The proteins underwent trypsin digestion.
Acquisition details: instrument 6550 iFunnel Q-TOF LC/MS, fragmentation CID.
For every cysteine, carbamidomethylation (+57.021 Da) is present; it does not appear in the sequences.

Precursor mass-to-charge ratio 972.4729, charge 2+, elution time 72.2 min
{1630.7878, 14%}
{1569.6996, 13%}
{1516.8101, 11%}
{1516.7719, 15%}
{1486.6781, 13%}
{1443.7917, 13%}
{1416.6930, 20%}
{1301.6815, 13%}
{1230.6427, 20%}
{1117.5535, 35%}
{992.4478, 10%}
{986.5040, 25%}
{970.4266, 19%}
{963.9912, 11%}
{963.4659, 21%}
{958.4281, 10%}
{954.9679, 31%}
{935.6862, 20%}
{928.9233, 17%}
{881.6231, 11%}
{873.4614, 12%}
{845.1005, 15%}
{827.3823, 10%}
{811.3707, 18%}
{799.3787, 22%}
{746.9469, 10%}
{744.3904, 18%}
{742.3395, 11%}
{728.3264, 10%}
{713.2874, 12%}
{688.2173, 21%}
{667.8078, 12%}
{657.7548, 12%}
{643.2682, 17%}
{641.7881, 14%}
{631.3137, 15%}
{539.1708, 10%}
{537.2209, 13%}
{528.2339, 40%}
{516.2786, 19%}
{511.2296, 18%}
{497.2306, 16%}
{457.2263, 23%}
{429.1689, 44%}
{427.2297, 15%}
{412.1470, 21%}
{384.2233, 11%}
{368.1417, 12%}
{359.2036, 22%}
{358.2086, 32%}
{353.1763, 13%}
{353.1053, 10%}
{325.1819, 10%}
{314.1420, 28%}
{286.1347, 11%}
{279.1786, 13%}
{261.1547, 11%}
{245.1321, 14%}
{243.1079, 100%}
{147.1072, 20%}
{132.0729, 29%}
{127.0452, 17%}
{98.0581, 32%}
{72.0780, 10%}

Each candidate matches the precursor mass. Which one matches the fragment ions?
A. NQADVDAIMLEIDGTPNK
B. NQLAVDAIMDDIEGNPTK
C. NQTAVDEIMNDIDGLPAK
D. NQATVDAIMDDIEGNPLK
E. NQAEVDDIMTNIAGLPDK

NQADVDAIMLEIDGTPNK (A). The b and y ion matches total 18 for A, 3 for B, 1 for C, 3 for D and 3 for E.

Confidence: 0.99
Peak annotations: {"243.1079": "b2", "429.1689": "b4", "528.2339": "b5", "1117.5535": "y10", "358.2086": "y3", "314.1420": "b3", "986.5040": "y9", "963.4659": "precursor-H2O^2+", "412.1470": "b4-NH3", "1416.6930": "y13", "1230.6427": "y11", "516.2786": "y5", "744.3904": "y7", "643.2682": "b6", "631.3137": "y6", "245.1321": "internal IM", "1630.7878": "y15", "1301.6815": "y12", "1569.6996": "b15-NH3", "261.1547": "y2", "72.0780": "immonium V", "958.4281": "b9", "827.3823": "b8"}